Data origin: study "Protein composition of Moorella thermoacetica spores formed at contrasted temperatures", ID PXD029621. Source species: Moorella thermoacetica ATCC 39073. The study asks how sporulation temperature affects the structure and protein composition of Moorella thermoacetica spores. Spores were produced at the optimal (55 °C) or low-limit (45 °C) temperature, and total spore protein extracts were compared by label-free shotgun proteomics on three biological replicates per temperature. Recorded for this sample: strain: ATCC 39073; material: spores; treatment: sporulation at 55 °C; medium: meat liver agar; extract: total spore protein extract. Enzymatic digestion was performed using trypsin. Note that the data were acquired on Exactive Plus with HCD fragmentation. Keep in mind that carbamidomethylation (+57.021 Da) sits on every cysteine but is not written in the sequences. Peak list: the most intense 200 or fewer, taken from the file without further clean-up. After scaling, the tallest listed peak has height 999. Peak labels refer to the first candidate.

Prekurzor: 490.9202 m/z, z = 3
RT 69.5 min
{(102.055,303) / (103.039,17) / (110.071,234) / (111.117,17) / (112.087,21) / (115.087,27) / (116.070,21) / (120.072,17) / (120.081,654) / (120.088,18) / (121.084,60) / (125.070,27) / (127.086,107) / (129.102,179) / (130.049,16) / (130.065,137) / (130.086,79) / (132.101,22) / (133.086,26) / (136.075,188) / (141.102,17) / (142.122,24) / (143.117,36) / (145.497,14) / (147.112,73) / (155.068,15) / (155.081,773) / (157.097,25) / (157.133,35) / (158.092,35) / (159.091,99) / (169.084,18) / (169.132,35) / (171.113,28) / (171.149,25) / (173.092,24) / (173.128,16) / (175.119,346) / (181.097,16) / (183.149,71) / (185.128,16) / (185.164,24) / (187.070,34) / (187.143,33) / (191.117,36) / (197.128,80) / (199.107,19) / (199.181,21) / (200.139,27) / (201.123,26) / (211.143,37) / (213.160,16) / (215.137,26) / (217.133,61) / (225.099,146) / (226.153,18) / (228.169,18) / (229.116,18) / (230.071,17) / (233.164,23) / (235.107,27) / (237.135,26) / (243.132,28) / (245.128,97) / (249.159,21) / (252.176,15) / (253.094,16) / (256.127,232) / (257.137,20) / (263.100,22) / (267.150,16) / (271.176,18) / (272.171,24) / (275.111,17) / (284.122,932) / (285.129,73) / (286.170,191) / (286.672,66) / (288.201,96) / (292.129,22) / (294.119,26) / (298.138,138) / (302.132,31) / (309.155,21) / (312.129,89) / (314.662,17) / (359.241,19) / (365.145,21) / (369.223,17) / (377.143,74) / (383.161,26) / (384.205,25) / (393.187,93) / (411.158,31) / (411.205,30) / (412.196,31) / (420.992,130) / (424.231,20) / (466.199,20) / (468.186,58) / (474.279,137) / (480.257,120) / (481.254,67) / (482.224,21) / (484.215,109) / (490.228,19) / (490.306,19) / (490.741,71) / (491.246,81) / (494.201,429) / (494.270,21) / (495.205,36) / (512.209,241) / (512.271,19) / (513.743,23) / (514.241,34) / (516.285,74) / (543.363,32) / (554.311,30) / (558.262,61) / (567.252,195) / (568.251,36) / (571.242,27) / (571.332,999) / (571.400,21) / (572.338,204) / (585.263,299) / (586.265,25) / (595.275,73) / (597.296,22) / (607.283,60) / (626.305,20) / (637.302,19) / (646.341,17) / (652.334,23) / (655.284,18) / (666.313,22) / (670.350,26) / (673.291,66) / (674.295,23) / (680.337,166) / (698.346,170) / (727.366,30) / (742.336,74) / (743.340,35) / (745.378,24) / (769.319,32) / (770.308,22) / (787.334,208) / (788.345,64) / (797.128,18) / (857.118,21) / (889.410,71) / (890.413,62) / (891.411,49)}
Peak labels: y1 = 175.119, y2 = 288.201, y3 = 474.279, y4 = 571.332, y4(2+) = 286.170, b2 = 225.099, b3 = 312.129, b5 = 558.262, b6 = 673.291, b7 = 787.334, y1-17 = 158.092, y2-17 = 271.176, y4-17 = 554.311, b3-18 = 294.119, b4-18 = 393.187, b6-18 = 655.284, b7-18 = 769.319, b7-17 = 770.308, internal-FDN = 377.143, internal-FDNI = 490.228, immonium H = 110.071, immonium R-17 = 112.087, immonium F = 120.081, immonium W = 159.091, immonium F iso1 = 121.084, y4(2+) iso1 = 286.672, y4 iso1 = 572.338, b6 iso1 = 674.295
Sequences that fit:
#1 SHSVFDNIPWLR [99%]
PTMs: none | Matched intensity: 33% | Cleavages seen: 9 of 11 | Precursor neutral mass: 1469.739 Da